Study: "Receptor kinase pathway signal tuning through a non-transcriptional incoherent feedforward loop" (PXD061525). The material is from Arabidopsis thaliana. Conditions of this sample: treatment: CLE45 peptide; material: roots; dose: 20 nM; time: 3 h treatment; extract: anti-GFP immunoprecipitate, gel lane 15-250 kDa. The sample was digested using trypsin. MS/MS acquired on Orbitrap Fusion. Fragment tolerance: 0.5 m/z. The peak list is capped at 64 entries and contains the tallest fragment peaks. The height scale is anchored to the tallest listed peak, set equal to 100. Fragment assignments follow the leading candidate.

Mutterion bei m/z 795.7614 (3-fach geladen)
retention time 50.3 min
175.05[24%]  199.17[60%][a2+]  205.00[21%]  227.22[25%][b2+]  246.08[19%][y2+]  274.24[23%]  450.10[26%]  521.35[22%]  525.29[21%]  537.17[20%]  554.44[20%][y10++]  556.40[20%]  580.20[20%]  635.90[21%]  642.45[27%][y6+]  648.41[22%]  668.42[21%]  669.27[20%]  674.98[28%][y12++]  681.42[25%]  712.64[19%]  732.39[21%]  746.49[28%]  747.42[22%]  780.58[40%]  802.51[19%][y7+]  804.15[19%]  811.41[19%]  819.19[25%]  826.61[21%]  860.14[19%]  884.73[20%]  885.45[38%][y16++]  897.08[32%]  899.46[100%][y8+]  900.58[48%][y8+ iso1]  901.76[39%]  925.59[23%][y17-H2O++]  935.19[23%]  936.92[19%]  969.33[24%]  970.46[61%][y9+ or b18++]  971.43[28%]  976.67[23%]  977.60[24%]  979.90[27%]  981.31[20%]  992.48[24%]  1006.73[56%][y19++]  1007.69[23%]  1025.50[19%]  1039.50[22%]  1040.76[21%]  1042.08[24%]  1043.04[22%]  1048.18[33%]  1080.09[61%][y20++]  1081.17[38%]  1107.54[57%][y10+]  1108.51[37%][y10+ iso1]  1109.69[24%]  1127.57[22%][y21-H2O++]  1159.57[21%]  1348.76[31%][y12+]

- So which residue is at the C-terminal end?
  K, lysine.

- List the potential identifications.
  IIM(ox)GSVSSFVIQHAPC(cam)PVTVVK [99%]

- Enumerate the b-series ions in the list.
  b2.

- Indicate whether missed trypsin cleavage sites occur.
  Missed cleavages: none.